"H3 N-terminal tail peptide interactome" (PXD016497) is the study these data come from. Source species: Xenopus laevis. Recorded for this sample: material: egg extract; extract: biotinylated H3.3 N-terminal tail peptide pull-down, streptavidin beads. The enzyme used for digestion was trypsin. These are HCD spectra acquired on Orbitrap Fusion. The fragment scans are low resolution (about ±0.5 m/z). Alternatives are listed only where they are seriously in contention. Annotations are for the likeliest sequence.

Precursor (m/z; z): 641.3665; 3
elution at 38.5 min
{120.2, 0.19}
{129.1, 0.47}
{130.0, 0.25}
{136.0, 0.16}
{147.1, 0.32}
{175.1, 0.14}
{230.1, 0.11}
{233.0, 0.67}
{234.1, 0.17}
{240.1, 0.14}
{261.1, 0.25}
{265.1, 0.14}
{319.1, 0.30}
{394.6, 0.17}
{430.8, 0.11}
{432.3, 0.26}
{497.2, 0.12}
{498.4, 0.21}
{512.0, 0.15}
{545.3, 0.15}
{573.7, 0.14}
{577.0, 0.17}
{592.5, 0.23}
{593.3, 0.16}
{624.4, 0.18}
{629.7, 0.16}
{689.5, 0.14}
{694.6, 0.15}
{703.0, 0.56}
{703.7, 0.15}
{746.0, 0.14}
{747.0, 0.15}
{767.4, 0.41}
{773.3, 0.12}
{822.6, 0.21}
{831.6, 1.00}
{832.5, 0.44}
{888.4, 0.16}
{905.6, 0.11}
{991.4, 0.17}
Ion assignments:
y1: 147.1
y3: 319.1
y4: 432.3
y5: 545.3
y12 2+: 703.0
y13 2+: 767.4
y14 2+: 831.6
y15 3+: 592.5
b2: 261.1
b11 2+: 689.5
b12 2+: 746.0
y1-H2O: 129.1
a2: 233.0
b15 2+ or y15 2+: 888.4
immonium F: 120.2
Peptide matches:
  FIEKPRHIEVQILGDK 0.90
Molecular formula: C88H144N24O24; Observed mass: 1921.078 Da; Stretches of unproven order: P5-Q11, G14-D15